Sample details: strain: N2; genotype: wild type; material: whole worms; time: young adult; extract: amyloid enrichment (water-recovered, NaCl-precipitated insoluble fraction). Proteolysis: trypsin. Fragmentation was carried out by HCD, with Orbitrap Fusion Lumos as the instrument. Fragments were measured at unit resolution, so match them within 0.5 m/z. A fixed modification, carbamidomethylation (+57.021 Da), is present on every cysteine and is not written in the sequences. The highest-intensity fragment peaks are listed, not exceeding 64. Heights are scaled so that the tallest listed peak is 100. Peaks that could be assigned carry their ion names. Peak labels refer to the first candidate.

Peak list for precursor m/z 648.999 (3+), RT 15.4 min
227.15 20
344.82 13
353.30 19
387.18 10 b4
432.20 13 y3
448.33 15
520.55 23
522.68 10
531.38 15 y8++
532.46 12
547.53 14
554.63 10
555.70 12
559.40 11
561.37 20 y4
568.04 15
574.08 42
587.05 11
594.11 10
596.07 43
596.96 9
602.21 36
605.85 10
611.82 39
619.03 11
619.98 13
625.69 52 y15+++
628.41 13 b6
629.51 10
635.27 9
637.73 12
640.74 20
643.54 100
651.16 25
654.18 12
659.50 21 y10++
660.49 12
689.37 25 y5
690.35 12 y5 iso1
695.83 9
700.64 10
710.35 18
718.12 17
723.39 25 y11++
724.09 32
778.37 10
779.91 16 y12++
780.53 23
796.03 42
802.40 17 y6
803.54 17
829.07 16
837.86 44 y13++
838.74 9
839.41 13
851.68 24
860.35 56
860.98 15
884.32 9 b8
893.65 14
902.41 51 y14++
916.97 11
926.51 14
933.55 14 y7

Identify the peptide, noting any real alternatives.
1) AAEDLKQQQMLKEQER | 99%